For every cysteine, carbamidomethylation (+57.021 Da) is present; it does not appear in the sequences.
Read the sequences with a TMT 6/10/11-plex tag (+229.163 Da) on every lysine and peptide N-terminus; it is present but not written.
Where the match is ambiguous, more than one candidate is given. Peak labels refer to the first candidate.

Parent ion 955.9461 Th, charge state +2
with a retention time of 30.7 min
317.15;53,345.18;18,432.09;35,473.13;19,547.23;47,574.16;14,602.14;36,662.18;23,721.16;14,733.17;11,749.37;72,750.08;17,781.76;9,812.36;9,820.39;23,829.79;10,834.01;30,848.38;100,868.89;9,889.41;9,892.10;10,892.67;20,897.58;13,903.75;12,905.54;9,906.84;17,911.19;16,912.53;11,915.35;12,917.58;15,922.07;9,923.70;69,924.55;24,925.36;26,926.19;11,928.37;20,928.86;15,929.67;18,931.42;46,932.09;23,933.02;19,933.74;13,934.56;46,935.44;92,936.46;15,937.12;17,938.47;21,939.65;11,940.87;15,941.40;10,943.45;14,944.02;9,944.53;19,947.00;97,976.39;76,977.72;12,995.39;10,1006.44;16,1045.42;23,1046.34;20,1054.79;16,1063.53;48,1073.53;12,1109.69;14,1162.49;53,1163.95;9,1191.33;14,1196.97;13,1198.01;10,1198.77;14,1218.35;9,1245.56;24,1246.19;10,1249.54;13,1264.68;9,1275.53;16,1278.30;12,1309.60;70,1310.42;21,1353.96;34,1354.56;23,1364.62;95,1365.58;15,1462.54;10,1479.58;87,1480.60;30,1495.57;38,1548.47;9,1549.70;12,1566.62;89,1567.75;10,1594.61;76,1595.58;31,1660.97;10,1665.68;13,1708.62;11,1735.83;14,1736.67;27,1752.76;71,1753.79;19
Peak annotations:
y4	432.09
y5	547.23
y6	662.18
y8	935.44
y10	1162.49
y11	1309.60
y13	1495.57
y14	1566.62
b1	345.18
b3	473.13
b4	602.14
b5	749.37
b7	976.39
b9	1249.54
b10	1364.62
b11	1479.58
b12	1594.61
b13	1665.68
b14	1736.67
b11-NH3	1462.54
a6	820.39
y3 or a1	317.15
b6 or y7	848.38
y9-H2O or b8-H2O	1045.42
b8 or y9	1063.53
precursor-H2O++	947.00
y8 iso1	936.46
y11 iso1	1310.42
b10 iso1	1365.58
b11 iso1	1480.60
y14 iso1	1567.75
b12 iso1	1595.58
Ranked matches:
- DAGEFVQSWDDDAAR	99%
Theoretical neutral mass: 1909.8645 Da; Precursor mass error: +6.9 ppm; Intensity explained: 55%; Bond coverage: 12 of 14; Organism: Escherichia coli; Precursor neutral mass: 1909.878 Da; Residues whose order the peaks leave open: V6-Q7, S8-W9

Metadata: The sample originates from Escherichia coli. Experimental condition: strain: DH5-alpha; material: cell lysate digest; medium: LB broth. Proteolytic enzyme: trypsin. Instrument: Orbitrap Fusion; fragmentation: CID. Expect fragment mass errors of up to 0.5 m/z.